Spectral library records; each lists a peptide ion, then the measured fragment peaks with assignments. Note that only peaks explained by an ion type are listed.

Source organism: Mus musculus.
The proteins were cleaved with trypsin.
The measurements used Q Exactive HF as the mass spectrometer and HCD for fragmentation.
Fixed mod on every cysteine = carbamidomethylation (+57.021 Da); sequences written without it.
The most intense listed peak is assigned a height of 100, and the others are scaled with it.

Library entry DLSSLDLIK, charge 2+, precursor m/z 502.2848
129.102 17 y1-H2O
130.086 11 y1-NH3
147.112 17 y1
175.070 2 int SS
201.123 100 a2
229.118 17 b2
260.195 7 y2
298.138 2 b3-H2O
316.149 11 b3
342.202 2 int LDL
373.279 3 y3
385.167 2 b4-H2O
403.179 9 b4
498.255 2 b5-H2O
516.267 6 b5
688.415 2 y6
775.449 19 y7
Confidence: near certain

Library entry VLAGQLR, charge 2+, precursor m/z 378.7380
129.066 2 int AG
157.133 5 int LA-CO
158.092 7 y1-NH3
175.118 28 y1
185.128 3 int LA
185.164 46 a2
186.087 3 int GQ
213.159 12 b2
257.123 12 int AGQ
271.175 9 y2-NH3
288.202 4 y2
370.207 4 int LAGQ
473.280 12 y4
527.290 5 y5-NH3
544.318 100 y5
640.373 1 y6-NH3
657.402 23 y6
Confidence: very likely